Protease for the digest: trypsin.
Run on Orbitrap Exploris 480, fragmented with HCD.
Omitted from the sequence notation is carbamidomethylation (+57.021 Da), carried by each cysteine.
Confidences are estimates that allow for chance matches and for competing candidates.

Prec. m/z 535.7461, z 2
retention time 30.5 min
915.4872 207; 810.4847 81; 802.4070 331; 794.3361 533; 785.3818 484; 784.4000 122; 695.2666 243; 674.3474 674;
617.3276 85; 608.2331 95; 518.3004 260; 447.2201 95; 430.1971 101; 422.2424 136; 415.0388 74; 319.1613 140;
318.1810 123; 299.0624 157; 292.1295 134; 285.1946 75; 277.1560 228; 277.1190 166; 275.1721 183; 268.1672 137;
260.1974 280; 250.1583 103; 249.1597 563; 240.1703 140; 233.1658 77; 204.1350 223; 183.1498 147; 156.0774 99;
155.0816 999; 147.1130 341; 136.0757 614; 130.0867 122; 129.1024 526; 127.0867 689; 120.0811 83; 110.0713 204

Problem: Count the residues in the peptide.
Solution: A total of 9 residues.

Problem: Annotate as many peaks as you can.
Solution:
129.1024	y(1)-H2O
130.0867	y(1)-NH3
136.0757	Y immonium
147.1130	y(1)
249.1597	a(2)
277.1560	b(2)
430.1971	y(4)-H2O
608.2331	y(5)
695.2666	y(6)
794.3361	y(7)

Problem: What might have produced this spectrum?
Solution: YIVSCADDK (confidence 0.99)
Apparently also in the isolation window: GPIQGGLQDGK, charge 2, m/z 535.29; its peaks: b(2) 155.0816, y(2) 204.1350, b(3) 268.1672, y(3) 319.1613, y(4) 447.2201, y(6) 617.3276, y(7) 674.3474, y(8) 802.4070, y(9) 915.4872